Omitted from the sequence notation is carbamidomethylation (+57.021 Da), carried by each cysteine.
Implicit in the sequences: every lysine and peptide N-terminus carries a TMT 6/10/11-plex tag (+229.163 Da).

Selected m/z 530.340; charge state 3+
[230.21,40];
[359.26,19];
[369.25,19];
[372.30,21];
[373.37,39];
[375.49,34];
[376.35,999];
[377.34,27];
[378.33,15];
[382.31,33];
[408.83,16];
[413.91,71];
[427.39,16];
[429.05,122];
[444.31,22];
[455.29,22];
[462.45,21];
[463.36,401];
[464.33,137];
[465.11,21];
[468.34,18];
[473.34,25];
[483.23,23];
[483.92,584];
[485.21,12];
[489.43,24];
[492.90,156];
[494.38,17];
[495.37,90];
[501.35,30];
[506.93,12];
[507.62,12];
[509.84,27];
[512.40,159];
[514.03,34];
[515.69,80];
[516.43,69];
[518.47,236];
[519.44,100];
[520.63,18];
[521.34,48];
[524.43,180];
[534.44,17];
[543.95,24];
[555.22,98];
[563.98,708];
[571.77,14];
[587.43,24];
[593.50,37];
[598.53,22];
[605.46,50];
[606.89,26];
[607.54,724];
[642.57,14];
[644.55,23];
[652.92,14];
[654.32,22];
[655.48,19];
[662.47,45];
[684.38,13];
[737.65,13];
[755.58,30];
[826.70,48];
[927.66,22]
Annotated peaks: y1 376.35, y2 463.36, y4 605.46, y5 662.47, y6^2+ 382.31, b5 755.58, b6 826.70, b6^2+ 413.91, b7 927.66, b8^2+ 492.90, b10^2+ 563.98, b11^2+ 607.54, y3-H2O 516.43, y4-H2O 587.43, y5-H2O 644.55, b8-H2O^2+ 483.92, precursor-H2O^3+ 524.43, y1 isotope 377.34
Possible sequences: {"ILVSLATGAASK": 0.99}
Mods: only the fixed ones
Formula: C66[13C]8H131N15[15N]2O20
Protein: Meiosis regulator and mRNA stability factor 1 (MARF1, Q9Y4F3)
Species: Homo sapiens
Observed mass: 1587.998 Da
Residues whose order the peaks leave open: I1-L5

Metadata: The biological material was derived from Homo sapiens. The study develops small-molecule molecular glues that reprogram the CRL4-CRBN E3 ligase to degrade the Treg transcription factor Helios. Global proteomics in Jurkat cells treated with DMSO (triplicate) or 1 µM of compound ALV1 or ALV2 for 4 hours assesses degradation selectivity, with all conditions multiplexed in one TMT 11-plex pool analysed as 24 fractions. Experimental condition: run type: fraction series; strain: Jurkat; material: cells; health: T-cell acute lymphoblastic leukemia cell line; time: 4 hours; tmt channels: vehicle (DMSO) x3, ALV1 1 µM, ALV2 1 µM; fraction: 20. The protease used was trypsin. Spectra were recorded on Orbitrap Fusion Lumos using CID fragmentation. Fragment masses are of low resolution, good to about 0.5 m/z.